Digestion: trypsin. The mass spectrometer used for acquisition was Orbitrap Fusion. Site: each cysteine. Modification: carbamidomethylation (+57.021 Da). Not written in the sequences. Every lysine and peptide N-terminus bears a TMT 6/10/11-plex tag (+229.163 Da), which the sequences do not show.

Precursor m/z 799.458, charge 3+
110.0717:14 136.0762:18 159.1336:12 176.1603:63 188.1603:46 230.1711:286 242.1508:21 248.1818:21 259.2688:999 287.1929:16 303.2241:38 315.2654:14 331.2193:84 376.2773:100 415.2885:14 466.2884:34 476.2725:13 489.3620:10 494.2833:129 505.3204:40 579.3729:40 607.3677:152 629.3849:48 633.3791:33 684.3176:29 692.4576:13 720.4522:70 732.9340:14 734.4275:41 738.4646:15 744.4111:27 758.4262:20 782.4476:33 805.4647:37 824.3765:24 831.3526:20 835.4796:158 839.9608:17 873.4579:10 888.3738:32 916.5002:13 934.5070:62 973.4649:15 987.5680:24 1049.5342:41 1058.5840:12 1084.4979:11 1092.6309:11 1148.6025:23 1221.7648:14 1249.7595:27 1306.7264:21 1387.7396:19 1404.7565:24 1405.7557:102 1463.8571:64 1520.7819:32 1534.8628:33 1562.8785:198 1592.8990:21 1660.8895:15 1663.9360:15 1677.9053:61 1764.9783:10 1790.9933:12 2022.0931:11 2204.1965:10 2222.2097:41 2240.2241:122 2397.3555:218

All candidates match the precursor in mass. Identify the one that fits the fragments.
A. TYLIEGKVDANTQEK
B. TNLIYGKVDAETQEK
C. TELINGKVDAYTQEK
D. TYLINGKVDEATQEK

Which one? D, TYLINGKVDEATQEK. b and y ions that find a matching peak: 8 for A, 9 for B, 5 for C and 13 for D.

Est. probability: 99%
Interpreted peaks: y1 376.28, y2 505.32, y3 633.38, y4 734.43, y5 805.46, y6 934.51, y7 1049.53, y8 1148.60, y10 1562.88, b1 331.22, b2 494.28, b3 607.37, b4 720.45, y6-H2O 916.50, b2-H2O 476.27, a1 303.22, a2 466.29, a3 579.37, a4 692.46, int GKVD 629.38, Imm-Y 136.08, cleaved tag 230.17